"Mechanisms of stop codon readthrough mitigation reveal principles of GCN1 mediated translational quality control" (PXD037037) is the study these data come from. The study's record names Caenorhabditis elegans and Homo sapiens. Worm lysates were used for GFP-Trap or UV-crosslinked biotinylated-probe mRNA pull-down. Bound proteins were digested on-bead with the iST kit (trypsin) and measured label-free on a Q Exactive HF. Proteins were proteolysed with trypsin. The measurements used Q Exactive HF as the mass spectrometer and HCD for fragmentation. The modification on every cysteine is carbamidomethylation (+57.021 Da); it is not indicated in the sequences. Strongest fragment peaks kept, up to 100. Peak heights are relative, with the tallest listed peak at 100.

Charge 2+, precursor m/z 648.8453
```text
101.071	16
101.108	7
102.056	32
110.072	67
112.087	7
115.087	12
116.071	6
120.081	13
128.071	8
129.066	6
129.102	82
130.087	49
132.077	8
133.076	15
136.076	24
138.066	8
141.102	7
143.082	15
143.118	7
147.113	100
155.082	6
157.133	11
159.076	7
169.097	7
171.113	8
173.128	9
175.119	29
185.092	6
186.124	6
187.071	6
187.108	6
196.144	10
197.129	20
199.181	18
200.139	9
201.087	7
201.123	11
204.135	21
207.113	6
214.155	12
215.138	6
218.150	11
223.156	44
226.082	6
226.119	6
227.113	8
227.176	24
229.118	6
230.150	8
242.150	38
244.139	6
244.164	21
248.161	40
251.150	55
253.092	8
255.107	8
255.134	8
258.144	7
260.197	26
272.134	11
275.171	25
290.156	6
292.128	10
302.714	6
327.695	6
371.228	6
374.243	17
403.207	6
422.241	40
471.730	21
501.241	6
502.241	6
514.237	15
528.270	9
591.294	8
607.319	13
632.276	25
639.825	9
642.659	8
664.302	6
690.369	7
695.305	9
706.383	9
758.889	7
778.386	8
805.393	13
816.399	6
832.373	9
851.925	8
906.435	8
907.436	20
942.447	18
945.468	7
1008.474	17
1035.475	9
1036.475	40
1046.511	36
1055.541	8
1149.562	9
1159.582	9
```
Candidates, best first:
  AAVLHDVVEDTK | firm
Mods: none
Molecular formula: C56H93N15O20
Calculated monoisotopic mass: 1295.6721 Da
Matched intensity: 37%
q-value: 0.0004
Source protein: Guanosine-3',5'-bis(diphosphate) 3'-pyrophosphohydrolase MESH1 (CELE_ZK909.3, O18307)
Protein's organism: Caenorhabditis elegans
Measured neutral mass: 1295.676 Da
Termini: one end was not made by the enzyme
Residues the ladder does not order: V8-D10
Peaks accounted for:
  147.113 y1
  129.102 y1-H2O
  110.072 H immonium
  130.087 y1-NH3
  248.161 y2
  242.150 b3
  102.056 E immonium
  471.730 y8++
  942.447 y8
  143.082 b2
  607.319 b6
  805.393 y7
  115.087 a2
  214.155 a3
  528.270 y9++
  706.383 b7
  230.150 y2-H2O
  1055.541 y9
  591.294 y5
  690.369 y6
  101.108 K immonium
  403.207 y7++